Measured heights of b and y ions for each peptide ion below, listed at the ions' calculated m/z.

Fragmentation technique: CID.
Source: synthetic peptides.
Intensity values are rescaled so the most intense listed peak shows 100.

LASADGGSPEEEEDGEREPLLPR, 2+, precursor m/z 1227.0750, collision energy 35
1858.757 : 4 <b18>
1387.550 : 7 <b14>
1272.523 : 1 <b13>
1181.627 : 2 <y10>
1135.014 : 2 <y21(2+)>
1066.600 : 35 <y9>
1055.980 : 2 <y19(2+)>
998.466 : 100 <y18(2+)>
941.445 : 2 <y16(2+)>
897.929 : 4 <y15(2+)>
880.536 : 4 <y7>
784.881 : 3 <y13(2+)>
724.435 : 3 <y6>
720.360 : 2 <y12(2+)>
595.393 : 12 <y5>

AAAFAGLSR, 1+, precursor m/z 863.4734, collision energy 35
792.436 : 46 <y8>
721.399 : 82 <y7>
689.362 : 32 <b8>
650.362 : 49 <y6>
602.330 : 100 <b7>
503.294 : 75 <y5>
489.246 : 84 <b6>
432.224 : 79 <b5>
375.235 : 11 <y3>
361.187 : 44 <b4>
262.151 : 5 <y2>

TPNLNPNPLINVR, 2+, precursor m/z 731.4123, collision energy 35
1287.706 : 2 <b12>
1263.717 : 3 <y11>
1149.674 : 5 <y10>
1074.594 : 3 <b10>
1036.590 : 36 <y9>
961.510 : 2 <b9>
922.547 : 100 <y8>
825.494 : 3 <y7>
751.373 : 3 <b7>
711.451 : 15 <y6>
680.888 : 6 <y12(2+)>
632.362 : 2 <y11(2+)>
540.278 : 25 <b5>
518.799 : 2 <y9(2+)>
501.314 : 4 <y4>
461.777 : 2 <y8(2+)>
426.235 : 8 <b4>
388.230 : 8 <y3>
313.151 : 2 <b3>

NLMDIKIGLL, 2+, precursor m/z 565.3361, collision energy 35
998.570 : 10 <b9>
902.538 : 100 <y8>
885.486 : 4 <b8>
828.465 : 5 <b7>
771.497 : 65 <y7>
715.381 : 4 <b6>
656.471 : 20 <y6>
587.286 : 19 <b5>
543.386 : 30 <y5>
508.315 : 9 <y9(2+)>
499.789 : 11 <b9(2+)>
474.202 : 15 <b4>
451.773 : 5 <y8(2+)>
443.247 : 2 <b8(2+)>
415.292 : 9 <y4>
359.175 : 25 <b3>
302.207 : 2 <y3>
245.186 : 3 <y2>
228.134 : 28 <b2>

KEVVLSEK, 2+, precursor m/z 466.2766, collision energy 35
803.451 : 100 <y7>
785.440 : 15 <b7>
674.408 : 59 <y6>
656.398 : 4 <b6>
575.340 : 23 <y5>
569.366 : 8 <b5>
476.271 : 9 <y4>
456.282 : 17 <b4>
363.187 : 14 <y3>
357.213 : 7 <b3>
276.155 : 3 <y2>
258.145 : 8 <b2>
147.113 : 4 <y1>

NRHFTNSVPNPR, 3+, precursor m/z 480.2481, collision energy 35
956.470 : 10 <b8>
857.401 : 5 <b7>
783.411 : 18 <y7>
669.368 : 18 <y6>
656.326 : 8 <b5>
584.286 : 5 <b10(2+)>
582.336 : 15 <y5>
555.279 : 8 <b4>
483.267 : 12 <y4>
429.204 : 100 <b7(2+)>
408.210 : 15 <b3>
386.215 : 48 <y3>
328.667 : 22 <b5(2+)>
278.143 : 2 <b4(2+)>
272.172 : 20 <y2>
271.151 : 2 <b2>
242.137 : 25 <y4(2+)>
175.119 : 8 <y1>

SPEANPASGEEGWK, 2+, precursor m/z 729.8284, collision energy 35
1312.544 : 5 <b13>
1274.565 : 6 <y12>
1145.522 : 12 <y11>
1126.465 : 1 <b12>
1074.485 : 24 <y10>
1069.443 : 5 <b11>
960.442 : 100 <y9>
940.401 : 2 <b10>
863.389 : 6 <y8>
811.358 : 2 <b9>
792.352 : 11 <y7>
754.337 : 4 <b8>
705.320 : 18 <y6>
686.312 : 20 <y13(2+)>
667.305 : 11 <b7>
648.299 : 6 <y5>
637.786 : 7 <y12(2+)>
596.267 : 4 <b6>
573.265 : 4 <y11(2+)>
537.746 : 2 <y10(2+)>
519.256 : 7 <y4>
499.215 : 26 <b5>
480.725 : 11 <y9(2+)>
390.214 : 5 <y3>
385.172 : 6 <b4>
333.192 : 1 <y2>
314.135 : 5 <b3>

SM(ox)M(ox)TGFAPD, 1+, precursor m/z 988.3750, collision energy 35
855.338 : 3 <b8>
758.285 : 100 <b7>
754.308 : 8 <y7>
687.248 : 23 <b6>
607.272 : 5 <y6>
483.158 : 3 <b4>

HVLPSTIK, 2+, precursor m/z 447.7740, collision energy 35
757.482 : 29 <y7>
748.435 : 14 <b7>
658.413 : 100 <y6>
635.351 : 8 <b6>
545.329 : 21 <y5>
534.303 : 3 <b5>
374.721 : 2 <b7(2+)>
361.245 : 3 <y3>
350.219 : 8 <b3>
260.197 : 3 <y2>
237.135 : 49 <b2>
147.113 : 10 <y1>

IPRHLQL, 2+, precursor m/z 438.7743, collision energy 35
763.457 : 6 <y6>
745.447 : 1 <b6>
666.405 : 3 <y5>
617.388 : 21 <b5>
510.303 : 2 <y4>
504.304 : 7 <b4>
382.232 : 43 <y6(2+)>
373.245 : 100 <y3>
367.245 : 2 <b3>
309.198 : 2 <b5(2+)>
260.160 : 4 <y2>
211.144 : 1 <b2>